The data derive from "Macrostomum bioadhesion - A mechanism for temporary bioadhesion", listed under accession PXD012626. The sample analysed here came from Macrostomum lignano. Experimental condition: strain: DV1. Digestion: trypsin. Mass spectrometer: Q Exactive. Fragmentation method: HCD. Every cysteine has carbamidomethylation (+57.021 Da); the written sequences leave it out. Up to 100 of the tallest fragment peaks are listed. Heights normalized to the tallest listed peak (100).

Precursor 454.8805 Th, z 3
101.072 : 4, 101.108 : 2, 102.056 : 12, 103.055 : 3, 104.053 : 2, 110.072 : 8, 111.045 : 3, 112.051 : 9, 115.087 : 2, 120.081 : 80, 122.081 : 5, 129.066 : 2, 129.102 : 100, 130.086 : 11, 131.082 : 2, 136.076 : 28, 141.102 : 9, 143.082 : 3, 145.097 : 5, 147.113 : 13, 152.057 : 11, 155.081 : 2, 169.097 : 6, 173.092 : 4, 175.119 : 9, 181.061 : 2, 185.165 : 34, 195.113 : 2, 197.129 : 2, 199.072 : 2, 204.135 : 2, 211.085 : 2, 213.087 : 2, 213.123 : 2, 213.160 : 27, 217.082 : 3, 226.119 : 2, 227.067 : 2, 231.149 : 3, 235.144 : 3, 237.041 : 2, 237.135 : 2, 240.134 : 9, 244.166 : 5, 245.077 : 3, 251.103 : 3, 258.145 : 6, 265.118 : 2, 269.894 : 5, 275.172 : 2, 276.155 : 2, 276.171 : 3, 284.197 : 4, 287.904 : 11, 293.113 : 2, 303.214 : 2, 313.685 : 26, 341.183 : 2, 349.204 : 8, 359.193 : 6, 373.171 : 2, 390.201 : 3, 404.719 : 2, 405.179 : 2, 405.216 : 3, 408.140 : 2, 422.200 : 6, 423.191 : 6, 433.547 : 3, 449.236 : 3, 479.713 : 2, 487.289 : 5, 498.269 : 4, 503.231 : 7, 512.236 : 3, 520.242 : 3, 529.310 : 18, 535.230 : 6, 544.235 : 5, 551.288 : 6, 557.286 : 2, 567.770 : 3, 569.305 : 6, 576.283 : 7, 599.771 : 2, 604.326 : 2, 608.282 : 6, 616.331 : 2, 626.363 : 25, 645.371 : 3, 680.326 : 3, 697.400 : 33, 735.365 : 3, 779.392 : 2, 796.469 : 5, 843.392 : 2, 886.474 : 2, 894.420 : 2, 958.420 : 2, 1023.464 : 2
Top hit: FKEDYEKM[Oxidation]EK
Confidence: very high
Lower-ranked matches: none in contention
Elemental formula: C60H91N13O21S | Calculated monoisotopic mass: 1361.6173 Da | Error: +1.7 ppm | Share of listed intensity explained: 46% | Backbone bonds with an ion: 9 of 9 | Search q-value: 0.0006 | Order not fixed by the main ion series: none
Fragment ions:
y1-H2O	129.102
immonium F	120.081
immonium Y	136.076
y1	147.113
immonium E	102.056
y1-NH3	130.086
y9-CH4SO^2+	576.283
y2-H2O	258.145
y4	551.288
y3	423.191
y6^2+	422.200
y9^2+	608.282
y3-CH4SO	359.193
y4-CH4SO	487.289
b3	405.216
b2	276.171
y5	680.326
b4	520.242
p-CH4SO^3+	433.547
y6-CH4SO^2+	390.201
y8-CH4SO	1023.464
y5-CH4SO	616.331
internal KED	373.171
y6-CH4SO	779.392
internal EDY	408.140
y6	843.392
immonium K	101.108
y2	276.155
immonium M	104.053
y7^2+	479.713
y7-CH4SO	894.420
y7	958.420
y9-NH3^2+	599.771
y3-H2O	405.179
Probable co-eluting peptide: IVAPPERK (2+), giving b2 213.160, b3 284.197, y2 303.214, y4 529.310, y5 626.363, y6 697.400, y7 796.469